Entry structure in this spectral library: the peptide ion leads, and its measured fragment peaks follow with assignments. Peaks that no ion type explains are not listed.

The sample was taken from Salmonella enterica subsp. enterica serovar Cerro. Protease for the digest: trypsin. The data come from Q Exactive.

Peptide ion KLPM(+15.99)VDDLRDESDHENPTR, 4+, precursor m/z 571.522
• mz: 175.12, int: 422 (y(1))
• mz: 224.18, int: 136 (b(2)-18)
• mz: 242.19, int: 279 (b(2))
• mz: 356.19, int: 124 (y(3)-17)
• mz: 373.22, int: 671 (y(3))
• mz: 377.18, int: 145 (y(6)(2+))
• mz: 470.24, int: 104 (y(4)-17)
• mz: 487.26, int: 919 (y(4))
• mz: 490.23, int: 834 (y(12)(3+))
• mz: 574.22, int: 502 (PM(+15.99)VDD internal)
• mz: 599.94, int: 220 (y(15)(3+))
• mz: 616.30, int: 779 (y(5))
• mz: 681.30, int: 516 (y(17)(3+))
• mz: 681.63, int: 879 (y(17)(3+)+i)
• mz: 734.84, int: 999 (y(12)(2+))
• mz: 753.36, int: 732 (y(6))
• mz: 792.36, int: 270 (y(13)(2+))
• mz: 815.40, int: 266 (b(7))
• mz: 849.87, int: 312 (y(14)(2+))
• mz: 899.40, int: 590 (y(15)(2+))
• mz: 955.43, int: 100 (y(8))
Probability: 99%

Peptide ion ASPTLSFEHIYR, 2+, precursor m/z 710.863
• mz: 110.07, int: 599 (imm H)
• mz: 120.08, int: 509 (imm F)
• mz: 136.08, int: 817 (imm Y)
• mz: 159.08, int: 185 (b(2))
• mz: 175.12, int: 885 (y(1))
• mz: 338.18, int: 270 (y(2))
• mz: 339.17, int: 225 (b(4)-18)
• mz: 399.22, int: 327 (SPTL internal)
• mz: 532.78, int: 171 (y(8)(2+))
• mz: 588.33, int: 347 (y(4))
• mz: 631.83, int: 391 (y(10)(2+))
• mz: 632.33, int: 412 (y(10)(2+)+i)
• mz: 717.37, int: 255 (y(5))
• mz: 864.44, int: 379 (y(6))
• mz: 951.47, int: 999 (y(7))
• mz: 1064.55, int: 434 (y(8))
• mz: 1165.60, int: 388 (y(9))
Probability: 99%

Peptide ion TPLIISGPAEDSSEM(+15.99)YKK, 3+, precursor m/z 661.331
• mz: 147.11, int: 413 (y(1))
• mz: 171.11, int: 550 (a(2))
• mz: 199.11, int: 410 (b(2))
• mz: 294.18, int: 198 (b(3)-18)
• mz: 312.19, int: 999 (b(3))
• mz: 324.23, int: 228 (PLI internal)
• mz: 425.28, int: 386 (b(4))
• mz: 538.36, int: 208 (b(5))
• mz: 650.79, int: 175 (y(11)(2+))
• mz: 664.40, int: 418 (b(7)-18)
• mz: 682.42, int: 354 (b(7))
• mz: 714.34, int: 132 (y(5))
• mz: 722.82, int: 401 (y(13)(2+))
• mz: 723.32, int: 472 (y(13)(2+)+i)
• mz: 779.37, int: 188 (y(14)(2+))
• mz: 824.41, int: 153 (y(7)-64)
• mz: 888.41, int: 377 (y(7))
• mz: 939.44, int: 154 (y(8)-64)
• mz: 1003.44, int: 204 (y(8))
• mz: 1094.55, int: 151 (b(11))
Probability: 99%

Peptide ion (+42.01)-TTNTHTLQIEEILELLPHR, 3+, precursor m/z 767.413
• mz: 175.12, int: 312 (y(1))
• mz: 187.14, int: 35 (TL-28 internal)
• mz: 197.13, int: 101 (TL-18 internal)
• mz: 199.18, int: 66 (IL-28 internal)
• mz: 211.15, int: 63 (LP internal)
• mz: 215.14, int: 214 (TL internal)
• mz: 227.18, int: 68 (IL internal)
• mz: 241.08, int: 93 (EE-18 internal)
• mz: 242.15, int: 62 (LQ internal)
• mz: 243.13, int: 355 (IE internal)
• mz: 259.09, int: 229 (EE internal)
• mz: 312.18, int: 34 (y(2))
• mz: 356.22, int: 90 (EIL internal)
• mz: 372.18, int: 170 (IEE internal)
• mz: 392.21, int: 212 (y(3)-17)
• mz: 409.23, int: 999 (y(3))
• mz: 470.23, int: 101 (b(8)(2+))
• mz: 522.31, int: 598 (y(4))
• mz: 526.77, int: 151 (b(9)(2+))
• mz: 591.29, int: 94 (b(10)(2+))
• mz: 597.26, int: 107 (b(5))
• mz: 635.40, int: 634 (y(5))
• mz: 655.81, int: 120 (b(11)(2+))
• mz: 698.31, int: 184 (b(6))
• mz: 746.42, int: 106 (y(6)-18)
• mz: 764.44, int: 842 (y(6))
• mz: 793.38, int: 178 (b(7)-18)
• mz: 811.39, int: 194 (b(7))
• mz: 877.53, int: 772 (y(7))
• mz: 922.44, int: 79 (b(8)-17)
• mz: 939.45, int: 745 (b(8))
• mz: 990.61, int: 195 (y(8))
• mz: 1035.52, int: 58 (b(9)-17)
• mz: 1052.53, int: 384 (b(9))
• mz: 1054.55, int: 88 (b(18)-18(2+))
• mz: 1119.65, int: 152 (y(9))
• mz: 1181.58, int: 222 (b(10))
• mz: 1248.69, int: 110 (y(10))
• mz: 1292.62, int: 39 (b(11)-18)
• mz: 1293.60, int: 86 (b(11)-17)
• mz: 1310.62, int: 503 (b(11))
• mz: 1423.69, int: 128 (b(12))
Probability: 99%

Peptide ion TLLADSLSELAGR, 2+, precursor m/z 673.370
• mz: 102.06, int: 11 (imm E)
• mz: 157.13, int: 70 (LA-28 internal)
• mz: 158.09, int: 23 (y(1)-17)
• mz: 175.12, int: 70 (y(1))
• mz: 185.13, int: 75 (LA internal)
• mz: 187.14, int: 999 (a(2))
• mz: 197.13, int: 20 (b(2)-18)
• mz: 199.18, int: 38 (LL-28 internal)
• mz: 201.12, int: 27 (SL internal)
• mz: 215.14, int: 755 (b(2))
• mz: 227.18, int: 29 (LL internal)
• mz: 232.14, int: 68 (y(2))
• mz: 286.15, int: 11 (y(3)-17)
• mz: 300.15, int: 59 (LAD internal)
• mz: 303.18, int: 65 (y(3))
• mz: 310.21, int: 20 (b(3)-18)
• mz: 328.22, int: 135 (b(3))
• mz: 330.17, int: 12 (LSE internal)
• mz: 387.19, int: 24 (LADS internal)
• mz: 399.26, int: 11 (b(4))
• mz: 416.26, int: 93 (y(4))
• mz: 545.30, int: 64 (y(5))
• mz: 632.33, int: 252 (y(6))
• mz: 745.42, int: 113 (y(7))
• mz: 832.45, int: 236 (y(8))
• mz: 930.45, int: 23 (y(9)-17)
• mz: 947.48, int: 299 (y(9))
• mz: 1000.50, int: 23 (y(10)-18)
• mz: 1018.51, int: 430 (y(10))
• mz: 1114.59, int: 11 (b(11))
• mz: 1131.60, int: 282 (y(11))
Probability: 99%